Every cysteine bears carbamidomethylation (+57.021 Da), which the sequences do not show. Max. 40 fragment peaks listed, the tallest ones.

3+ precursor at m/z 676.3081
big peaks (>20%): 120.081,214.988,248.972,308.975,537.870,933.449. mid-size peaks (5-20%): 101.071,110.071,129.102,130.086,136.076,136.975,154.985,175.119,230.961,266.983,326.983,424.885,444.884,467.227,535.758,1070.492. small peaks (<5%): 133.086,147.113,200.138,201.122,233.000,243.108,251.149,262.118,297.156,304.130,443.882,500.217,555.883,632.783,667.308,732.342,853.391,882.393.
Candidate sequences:
  SSFNQVMYHPSSNELMR, probable, 90%
Precursor error: -0.6 ppm | Backbone bonds with an ion: 5 of 16 | Taxon: Anncaliia algerae
Fragment matches:
ion	m/z
immonium Q	101.071
immonium H	110.071
immonium F	120.081
immonium Y	136.076
y1	175.119
b3-H2O	304.130
y8^2+	467.227
y9^2+	535.758
y12^2+	732.342
y14^2+	853.391
y8	933.449
y9	1070.492

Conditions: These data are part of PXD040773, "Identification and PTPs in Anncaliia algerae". Organism of origin: Anncaliia algerae. The study sought new polar tube proteins of the microsporidian Anncaliia algerae. Polar tubes were purified from germinated spores, and their proteins were extracted in three ways (total extract, SDS extract, and sequential SDS then DTT extract) and identified by LC-MS/MS. Recorded for this sample: material: purified polar tubes from germinated spores; extract: 2.5% SDS extract. The proteins had been digested by trypsin. Instrument and fragmentation method: Q Exactive HF, HCD.